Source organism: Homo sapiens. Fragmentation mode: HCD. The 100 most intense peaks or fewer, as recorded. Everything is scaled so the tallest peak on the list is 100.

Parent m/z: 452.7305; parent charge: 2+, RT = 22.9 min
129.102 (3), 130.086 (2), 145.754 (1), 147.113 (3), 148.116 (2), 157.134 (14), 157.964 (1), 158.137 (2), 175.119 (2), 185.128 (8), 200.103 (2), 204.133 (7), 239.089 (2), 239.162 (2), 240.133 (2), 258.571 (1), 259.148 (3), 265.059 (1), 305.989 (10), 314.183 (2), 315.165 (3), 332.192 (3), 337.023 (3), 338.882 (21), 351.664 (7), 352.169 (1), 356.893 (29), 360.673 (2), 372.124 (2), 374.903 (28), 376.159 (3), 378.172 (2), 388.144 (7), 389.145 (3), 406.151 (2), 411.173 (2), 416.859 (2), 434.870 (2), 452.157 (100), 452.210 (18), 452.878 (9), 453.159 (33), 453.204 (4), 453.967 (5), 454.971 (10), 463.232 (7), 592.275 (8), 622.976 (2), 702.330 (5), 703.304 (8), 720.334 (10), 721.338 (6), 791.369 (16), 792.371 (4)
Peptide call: LAQEMQGK - near certain
Modified residues: none; Molecular formula: C37H65N11O13S; Monoisotopic mass: 903.4484 Da; Mass error: -2.2 ppm; Intensity explained: 28%; Cleavages seen: 7 of 7; Protein: Fanconi anemia core complex-associated protein 24 (FAAP24, Q9BTP7); Protein positions: 30-37
Assigned peaks: y1-H2O (129.102); y1-NH3 (130.086); y1 (147.113); a2 (157.134); a2+i (158.137); b2 (185.128); int AQ (200.103); y2 (204.133); y3-H2O (314.183); y3-NH3 (315.165); y3 (332.192); y6-H2O²⁺ (351.664); y6-H2O²⁺+i (352.169); y6²⁺ (360.673); y4 (463.232); y5 (592.275); y6-H2O (702.330); y6-NH3 (703.304); y6 (720.334); y6+i (721.338); y7 (791.369); y7+i (792.371)